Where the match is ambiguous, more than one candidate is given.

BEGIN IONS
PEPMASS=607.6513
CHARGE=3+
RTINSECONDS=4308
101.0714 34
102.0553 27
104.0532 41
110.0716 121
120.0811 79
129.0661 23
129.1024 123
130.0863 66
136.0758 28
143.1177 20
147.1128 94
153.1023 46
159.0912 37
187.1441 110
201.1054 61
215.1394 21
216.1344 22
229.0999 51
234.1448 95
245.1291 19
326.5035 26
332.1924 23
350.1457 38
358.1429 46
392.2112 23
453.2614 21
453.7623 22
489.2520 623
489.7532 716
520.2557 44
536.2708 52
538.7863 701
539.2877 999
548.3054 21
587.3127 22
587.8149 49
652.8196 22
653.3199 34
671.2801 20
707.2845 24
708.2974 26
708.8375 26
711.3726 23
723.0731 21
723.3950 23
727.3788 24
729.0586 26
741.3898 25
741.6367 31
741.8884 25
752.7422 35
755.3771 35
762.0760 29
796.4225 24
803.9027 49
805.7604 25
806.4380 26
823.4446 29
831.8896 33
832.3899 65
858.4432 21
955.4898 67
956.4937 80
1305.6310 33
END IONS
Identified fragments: 147.1128 (y1 +K) | 823.4446 (y7) | 755.3771 (y13(2+)) | 803.9027 (y14(2+) +P) | 536.2708 (y14(3+)) | 215.1394 (b2 +TL) | 129.1024 (y1-H2O) | 130.0863 (y1-NH3) | 187.1441 (a2) | 120.0811 (F immonium) | 159.0912 (W immonium)
Candidate: TLPGWNTDISNARTFK (confidence 90%)
Modified residues: none; Molecular formula: C81H125N23O25; Cleavages seen: 4 of 15; Source protein: Adenylosuccinate synthetase isozyme 2 (Adss2, P46664); Location: 404-419; Protein's organism: Mus musculus; Observed mass: 1819.932 Da
Likely also present: IWRRSYDVPPPPMEPDHPFYSNISK [z=5] - 234.1448 (y2) | 548.3054 (y5) | 711.3726 (y6) | 858.4432 (y7) | 955.4898 (y8)

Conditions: The analysed material came from Mus musculus. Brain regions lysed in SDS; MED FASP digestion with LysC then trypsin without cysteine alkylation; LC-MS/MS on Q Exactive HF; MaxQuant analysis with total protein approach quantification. Conditions of this sample: strain: C57BL/10J; extract: SDS lysate, MED FASP LysC and trypsin digest. Proteins were proteolysed with trypsin. Run on Q Exactive HF, fragmented with HCD.